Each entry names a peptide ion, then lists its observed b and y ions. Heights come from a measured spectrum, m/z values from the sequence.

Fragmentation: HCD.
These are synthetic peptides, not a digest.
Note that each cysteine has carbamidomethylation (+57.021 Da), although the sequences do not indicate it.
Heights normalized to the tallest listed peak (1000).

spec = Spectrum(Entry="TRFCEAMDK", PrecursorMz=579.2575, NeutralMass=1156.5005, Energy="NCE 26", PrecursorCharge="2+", mz=[147.113, 258.156, 262.140, 383.171, 393.180, 464.217, 528.734, 694.298, 765.335, 896.375, 900.359, 1011.402], intensity=[579, 37, 562, 33, 164, 274, 111, 431, 485, 684, 157, 1000], label=["y1", "b2", "y2", "b6^2", "y3", "y4", "y8^2", "b5", "b6", "b7", "y7", "b8"])

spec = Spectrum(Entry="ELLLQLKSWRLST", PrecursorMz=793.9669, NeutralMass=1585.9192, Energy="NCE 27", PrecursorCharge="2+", mz=[120.066, 207.098, 243.134, 320.182, 356.218, 439.248, 469.302, 476.283, 495.790, 559.819, 597.361, 616.362, 634.380, 662.362, 672.904, 690.922, 710.445, 729.446, 734.438, 749.394, 838.540, 877.489, 925.572, 990.573, 1118.632, 1231.716, 1267.752, 1344.800], intensity=[10, 27, 763, 22, 871, 15, 228, 165, 19, 159, 284, 548, 287, 254, 602, 160, 224, 185, 331, 1000, 49, 781, 81, 707, 642, 307, 19, 79], label=["y1", "y2", "b2", "y3", "b3", "y7^2", "b4", "y4", "y8^2", "y9^2", "b5", "y10^2", "b10^2", "y5", "y11^2", "b11^2", "b6", "y12^2", "b12^2", "y6", "b7", "y7", "b8", "y8", "y9", "y10", "b10", "y11"])

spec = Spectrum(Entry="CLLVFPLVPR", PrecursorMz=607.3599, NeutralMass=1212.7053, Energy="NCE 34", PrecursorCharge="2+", mz=[175.119, 272.172, 274.122, 291.192, 364.726, 371.240, 387.206, 484.324, 486.274, 581.377, 728.445, 827.514, 940.598], intensity=[92, 194, 666, 68, 27, 21, 747, 33, 87, 749, 1000, 640, 722], label=["y1", "y2", "b2", "y5^2", "y6^2", "y3", "b3", "y4", "b4", "y5", "y6", "y7", "y8"])

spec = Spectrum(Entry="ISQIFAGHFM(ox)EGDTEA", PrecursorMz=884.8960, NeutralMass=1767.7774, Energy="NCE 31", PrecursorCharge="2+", mz=[201.123, 219.098, 320.145, 329.182, 442.266, 725.327, 775.851, 854.452, 915.340, 1001.520, 1052.399, 1109.420, 1148.556, 1180.458, 1277.598, 1327.526, 1334.620, 1440.610, 1449.647], intensity=[158, 75, 152, 1000, 300, 71, 59, 135, 56, 73, 74, 312, 213, 192, 143, 329, 131, 67, 148], label=["b2", "y2", "y3", "b3", "b4", "b13^2", "b14^2", "b8", "y8", "b9", "y9", "y10", "b10", "y11", "b11", "y12", "b12", "y13", "b13"])

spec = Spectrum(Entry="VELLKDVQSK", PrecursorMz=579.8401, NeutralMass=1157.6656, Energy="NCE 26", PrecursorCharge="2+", mz=[147.113, 229.118, 234.145, 342.202, 352.701, 362.203, 409.243, 455.286, 461.272, 465.785, 506.787, 530.306, 576.299, 583.381, 698.408, 704.394, 797.477, 817.478, 925.535, 930.562, 1012.567, 1059.604], intensity=[90, 691, 229, 489, 39, 69, 54, 123, 223, 1000, 9, 431, 379, 28, 208, 561, 66, 480, 144, 513, 55, 56], label=["y1", "b2", "y2", "b3", "y6^2", "y3", "y7^2", "b4", "y4", "y8^2", "b9^2", "y9^2", "y5", "b5", "b6", "y6", "b7", "y7", "b8", "y8", "b9", "y9"])

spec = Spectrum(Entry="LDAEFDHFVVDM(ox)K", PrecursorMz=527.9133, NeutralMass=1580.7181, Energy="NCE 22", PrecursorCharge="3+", mz=[147.113, 229.118, 294.148, 300.155, 409.175, 414.680, 429.198, 446.223, 488.214, 503.737, 508.244, 537.748, 577.271, 607.312, 641.792, 644.796, 677.311, 718.314, 734.824, 754.380, 891.439, 1074.489], intensity=[12, 322, 128, 50, 17, 10, 21, 18, 6, 27, 41, 17, 183, 30, 132, 31, 1000, 6, 774, 25, 4, 6], label=["y1", "b2", "y2", "b3", "y3", "b7^2", "b4", "y7^2", "b8^2", "y8^2", "y4", "b9^2", "y9^2", "y5", "y10^2", "b11^2", "y11^2", "b12^2", "y12^2", "y6", "y7", "b9"])

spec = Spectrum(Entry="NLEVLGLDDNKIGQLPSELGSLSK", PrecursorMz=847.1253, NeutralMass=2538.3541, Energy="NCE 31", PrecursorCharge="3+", mz=[147.113, 228.134, 234.145, 347.229, 357.177, 434.261, 456.245, 459.251, 491.282, 515.793, 569.329, 604.366, 728.922, 733.409, 785.944, 820.441, 843.457, 900.971, 917.494, 957.513, 986.023, 1030.578, 1042.565, 1092.099, 1156.621, 1158.636, 1215.658, 1328.742], intensity=[58, 1000, 121, 69, 876, 47, 430, 145, 196, 20, 70, 139, 20, 43, 80, 75, 95, 129, 915, 87, 462, 172, 313, 175, 159, 35, 324, 144], label=["y1", "b2", "y2", "y3", "b3", "y4", "b4", "y9^2", "y5", "y10^2", "b5", "y6", "y14^2", "y7", "y15^2", "y8", "y16^2", "y17^2", "y9", "y18^2", "y19^2", "y10", "y20^2", "y21^2", "y22^2", "y11", "y12", "y13"])